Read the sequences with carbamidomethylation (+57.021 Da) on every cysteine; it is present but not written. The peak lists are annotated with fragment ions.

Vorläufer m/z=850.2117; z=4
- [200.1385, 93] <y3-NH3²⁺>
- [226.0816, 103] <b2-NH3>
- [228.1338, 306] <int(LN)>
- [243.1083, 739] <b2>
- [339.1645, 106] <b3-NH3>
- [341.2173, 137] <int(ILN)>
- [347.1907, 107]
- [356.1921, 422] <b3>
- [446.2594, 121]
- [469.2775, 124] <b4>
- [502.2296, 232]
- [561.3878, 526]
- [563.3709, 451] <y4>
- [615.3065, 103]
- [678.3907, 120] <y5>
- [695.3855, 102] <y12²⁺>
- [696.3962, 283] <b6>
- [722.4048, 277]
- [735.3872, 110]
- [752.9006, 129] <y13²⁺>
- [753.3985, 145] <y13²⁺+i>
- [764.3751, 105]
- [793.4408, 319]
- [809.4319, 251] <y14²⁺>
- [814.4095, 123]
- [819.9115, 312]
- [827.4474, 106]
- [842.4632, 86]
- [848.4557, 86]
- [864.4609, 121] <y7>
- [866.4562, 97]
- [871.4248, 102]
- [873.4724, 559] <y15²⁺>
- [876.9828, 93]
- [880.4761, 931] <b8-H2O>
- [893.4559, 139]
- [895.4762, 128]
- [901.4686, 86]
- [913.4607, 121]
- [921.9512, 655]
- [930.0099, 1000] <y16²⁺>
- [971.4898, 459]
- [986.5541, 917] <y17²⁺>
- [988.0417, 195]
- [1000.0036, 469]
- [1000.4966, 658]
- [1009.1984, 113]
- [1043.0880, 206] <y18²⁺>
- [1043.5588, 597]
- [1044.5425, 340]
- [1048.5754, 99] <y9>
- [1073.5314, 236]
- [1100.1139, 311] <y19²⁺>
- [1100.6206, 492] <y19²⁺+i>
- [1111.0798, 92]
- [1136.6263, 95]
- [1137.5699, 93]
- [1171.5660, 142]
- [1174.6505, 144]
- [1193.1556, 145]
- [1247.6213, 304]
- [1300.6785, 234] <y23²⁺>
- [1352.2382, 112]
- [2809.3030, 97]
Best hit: NQILNLTTDNANILLQIDNARLAADDFRLK selected as M+1
Posterior probability: 0.85
PTMs: none
Molecular formula: C147H246N44O48
Bonds covered: 17 of 29
Species: Homo sapiens
Observed mass: 3396.818 Da (M+1 peak)

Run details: Organism(s): Homo sapiens. The sample: strain: NB4; material: cells; medium: RPMI-1640; method: label-free nanoLC-MS/MS, Q Exactive, Top10 HCD. Peptides were generated by digestion with trypsin. Fragmented using HCD.